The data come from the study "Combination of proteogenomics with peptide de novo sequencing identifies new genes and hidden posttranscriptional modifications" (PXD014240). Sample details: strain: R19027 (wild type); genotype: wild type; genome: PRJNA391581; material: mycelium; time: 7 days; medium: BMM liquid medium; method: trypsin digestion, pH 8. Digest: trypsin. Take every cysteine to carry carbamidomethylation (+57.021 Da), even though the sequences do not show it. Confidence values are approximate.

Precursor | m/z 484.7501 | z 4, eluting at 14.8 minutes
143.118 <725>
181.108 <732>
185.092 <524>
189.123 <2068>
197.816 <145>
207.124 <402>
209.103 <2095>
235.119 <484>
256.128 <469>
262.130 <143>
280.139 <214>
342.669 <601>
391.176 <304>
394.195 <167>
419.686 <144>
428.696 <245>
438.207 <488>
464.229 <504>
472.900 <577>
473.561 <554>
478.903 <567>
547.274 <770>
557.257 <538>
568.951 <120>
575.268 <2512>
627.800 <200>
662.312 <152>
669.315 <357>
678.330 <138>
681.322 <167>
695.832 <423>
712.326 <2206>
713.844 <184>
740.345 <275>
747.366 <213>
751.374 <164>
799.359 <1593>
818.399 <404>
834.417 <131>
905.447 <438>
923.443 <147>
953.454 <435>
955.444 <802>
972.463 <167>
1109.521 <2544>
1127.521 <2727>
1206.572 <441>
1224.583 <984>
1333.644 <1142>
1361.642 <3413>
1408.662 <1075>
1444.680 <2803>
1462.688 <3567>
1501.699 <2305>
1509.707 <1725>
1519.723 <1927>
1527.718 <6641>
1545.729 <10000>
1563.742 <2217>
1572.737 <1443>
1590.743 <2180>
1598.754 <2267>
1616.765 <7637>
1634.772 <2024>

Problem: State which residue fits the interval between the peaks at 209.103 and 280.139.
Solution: The interval measures 71.036 and matches alanine (A), residue mass 71.037.

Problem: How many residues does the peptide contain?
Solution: The peptide has 20 residues.

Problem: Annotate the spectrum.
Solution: 189.123 = y_2, 209.103 = b_2, 280.139 = b_3, 438.207 = b_5, 575.268 = b_6, 712.326 = b_7, 799.359 = b_8, 428.696 = b_9++, 955.444 = b_10, 1127.521 = b_12, 1224.583 = b_13, 1361.642 = b_14, 681.322 = b_14++, 1462.688 = b_15, 1563.742 = b_16, 1634.772 = b_17, 262.130 = b_3-H2O, 557.257 = b_6-H2O, 391.176 = b_8-H2O++, 419.686 = b_9-H2O++, 1109.521 = b_12-H2O, 1206.572 = b_13-H2O, 1444.680 = b_15-H2O, 1545.729 = b_16-H2O, 1616.765 = b_17-H2O, 181.108 = a_2, 547.274 = a_6, 1333.644 = a_14, 207.124 = int PH-CO, 235.119 = int PH

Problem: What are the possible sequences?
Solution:
1. HAATGHHSGVTAPHTTALAV 0.99